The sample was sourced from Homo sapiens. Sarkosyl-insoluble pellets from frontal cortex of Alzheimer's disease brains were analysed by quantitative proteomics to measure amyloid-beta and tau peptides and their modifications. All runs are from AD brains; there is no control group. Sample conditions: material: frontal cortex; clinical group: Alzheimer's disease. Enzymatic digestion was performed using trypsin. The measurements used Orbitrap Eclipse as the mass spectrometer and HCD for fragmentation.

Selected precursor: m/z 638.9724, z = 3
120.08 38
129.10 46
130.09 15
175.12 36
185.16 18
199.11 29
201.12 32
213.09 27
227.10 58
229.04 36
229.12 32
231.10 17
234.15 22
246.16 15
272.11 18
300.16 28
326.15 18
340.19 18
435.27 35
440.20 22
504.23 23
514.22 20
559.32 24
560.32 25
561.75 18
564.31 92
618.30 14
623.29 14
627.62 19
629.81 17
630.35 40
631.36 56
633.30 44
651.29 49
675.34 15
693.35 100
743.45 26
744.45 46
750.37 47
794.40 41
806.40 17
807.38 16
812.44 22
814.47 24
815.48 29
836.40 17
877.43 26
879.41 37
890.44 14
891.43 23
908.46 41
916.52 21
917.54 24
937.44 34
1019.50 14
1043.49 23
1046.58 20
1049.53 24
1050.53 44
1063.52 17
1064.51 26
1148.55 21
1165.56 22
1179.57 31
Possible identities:
1. C[+39.9949]KIEHVEQNTEEFLR: 75%
2. something unlisted: 25%
Measured neutral mass: 1913.895 Da
Assigned peaks: F immonium = 120.08, y1 = 175.12, b2 = 272.11, b5^2 = 326.15, y3 = 435.27, b7^2 = 440.20, b8^2 = 504.23, y4 = 564.31, a5 = 623.29, parent-17^3 = 633.30, b5 = 651.29, y5-18 = 675.34, y5 = 693.35, b6 = 750.37, y6 = 794.40, y14-18^2 = 877.43, b7 = 879.41, y7-18 = 890.44, y7-17 = 891.43, y7 = 908.46, y9 = 1165.56